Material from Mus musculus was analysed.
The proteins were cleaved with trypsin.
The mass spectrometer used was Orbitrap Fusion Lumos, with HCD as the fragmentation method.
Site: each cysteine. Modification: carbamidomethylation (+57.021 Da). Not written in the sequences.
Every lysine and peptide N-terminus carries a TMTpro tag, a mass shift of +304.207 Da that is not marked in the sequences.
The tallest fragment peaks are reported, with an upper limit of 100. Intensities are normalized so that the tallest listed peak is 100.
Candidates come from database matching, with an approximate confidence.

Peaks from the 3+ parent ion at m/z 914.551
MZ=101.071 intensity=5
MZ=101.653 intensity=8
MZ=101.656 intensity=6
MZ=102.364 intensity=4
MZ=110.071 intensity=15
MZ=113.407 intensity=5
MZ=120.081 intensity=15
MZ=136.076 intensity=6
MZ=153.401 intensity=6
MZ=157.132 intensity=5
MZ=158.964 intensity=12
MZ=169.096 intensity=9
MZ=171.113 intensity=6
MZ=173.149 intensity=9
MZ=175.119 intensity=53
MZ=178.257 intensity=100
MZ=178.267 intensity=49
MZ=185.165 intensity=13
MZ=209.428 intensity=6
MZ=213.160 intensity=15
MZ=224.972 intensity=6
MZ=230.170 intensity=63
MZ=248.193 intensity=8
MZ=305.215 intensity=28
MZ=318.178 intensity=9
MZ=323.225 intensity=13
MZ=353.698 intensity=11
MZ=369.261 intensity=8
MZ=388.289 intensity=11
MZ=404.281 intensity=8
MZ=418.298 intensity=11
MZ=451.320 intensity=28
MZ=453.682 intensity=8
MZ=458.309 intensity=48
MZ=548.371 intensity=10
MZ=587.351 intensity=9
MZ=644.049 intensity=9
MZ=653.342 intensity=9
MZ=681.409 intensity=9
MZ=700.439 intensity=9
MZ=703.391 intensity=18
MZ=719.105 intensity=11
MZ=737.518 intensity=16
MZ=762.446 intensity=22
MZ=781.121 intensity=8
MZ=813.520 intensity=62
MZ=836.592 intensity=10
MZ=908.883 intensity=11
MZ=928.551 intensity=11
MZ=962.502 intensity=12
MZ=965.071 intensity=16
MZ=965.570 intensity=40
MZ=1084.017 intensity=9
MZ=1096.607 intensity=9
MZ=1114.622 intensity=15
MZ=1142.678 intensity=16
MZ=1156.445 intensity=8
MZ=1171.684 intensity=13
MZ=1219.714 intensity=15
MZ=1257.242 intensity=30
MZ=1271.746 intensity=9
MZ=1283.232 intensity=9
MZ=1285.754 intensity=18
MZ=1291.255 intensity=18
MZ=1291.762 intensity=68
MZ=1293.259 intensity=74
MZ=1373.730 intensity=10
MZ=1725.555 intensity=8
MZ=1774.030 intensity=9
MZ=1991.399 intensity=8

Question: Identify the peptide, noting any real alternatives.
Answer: KVTKEEWDIIEGLIR
P(correct): 0.99

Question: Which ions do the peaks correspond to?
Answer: y(1) 175.119, intact tag 305.215, b(1)++ 369.261, y(4) 458.309, y(5) 587.351, y(6) 700.439, b(1) 737.518, y(7) 813.520, b(2) 836.592, prec-NH3+++ 908.883, y(8) 928.551, b(8)++ 965.071, y(9)-H2O 1096.607, y(9) 1114.622, b(11)++ 1142.678